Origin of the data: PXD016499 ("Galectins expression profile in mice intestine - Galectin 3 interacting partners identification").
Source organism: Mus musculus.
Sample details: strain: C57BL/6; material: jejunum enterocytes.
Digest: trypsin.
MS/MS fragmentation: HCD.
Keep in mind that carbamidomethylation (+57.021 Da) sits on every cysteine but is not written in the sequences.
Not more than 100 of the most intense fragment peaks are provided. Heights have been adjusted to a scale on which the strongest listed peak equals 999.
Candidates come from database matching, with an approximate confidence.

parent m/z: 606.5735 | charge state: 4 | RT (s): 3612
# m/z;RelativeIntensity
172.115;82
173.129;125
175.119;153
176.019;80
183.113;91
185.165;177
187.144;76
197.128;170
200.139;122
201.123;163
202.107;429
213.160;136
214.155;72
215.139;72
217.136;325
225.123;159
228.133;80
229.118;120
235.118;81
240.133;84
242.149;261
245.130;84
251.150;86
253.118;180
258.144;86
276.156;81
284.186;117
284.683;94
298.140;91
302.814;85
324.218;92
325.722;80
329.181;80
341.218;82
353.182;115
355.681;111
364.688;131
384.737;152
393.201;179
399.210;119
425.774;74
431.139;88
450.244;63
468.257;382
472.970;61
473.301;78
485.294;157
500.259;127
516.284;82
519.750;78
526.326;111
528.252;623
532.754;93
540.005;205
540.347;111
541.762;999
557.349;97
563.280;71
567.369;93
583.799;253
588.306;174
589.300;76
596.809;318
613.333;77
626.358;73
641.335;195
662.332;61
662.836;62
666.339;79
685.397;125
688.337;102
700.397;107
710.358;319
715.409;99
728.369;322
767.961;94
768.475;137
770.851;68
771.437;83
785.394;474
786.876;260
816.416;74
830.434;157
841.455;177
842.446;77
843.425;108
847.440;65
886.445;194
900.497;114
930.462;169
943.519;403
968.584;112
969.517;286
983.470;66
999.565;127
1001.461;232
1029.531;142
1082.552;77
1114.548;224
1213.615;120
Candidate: RGGQEISLQIQVLDTPGYPHSK
Probability: 99%
Chemical formula: C106H171N31O34 | Calculated mass: 2422.2605 Da | Cleavages seen: 13 of 21 | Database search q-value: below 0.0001 | Taxon: Mus musculus | Precursor neutral mass: 2422.265 Da
Ion assignments:
internal SLQ	329.181
internal IQV	341.218
b(7)-18^2	355.681
b(7)^2	364.688
y(7)^2	393.201
b(4)	399.210
y(4)-18	450.244
y(4)	468.257
a(5)	500.259
b(5)	528.252
b(6)	641.335
y(12)-18^2	662.332
y(12)-17^2	662.836
y(6)	688.337
b(7)-18	710.358
b(7)	728.369
y(7)	785.394
b(8)	841.455
y(8)	886.445
b(9)	969.517
y(9)-18	983.470
y(9)	1001.461
y(10)	1114.548
y(11)	1213.615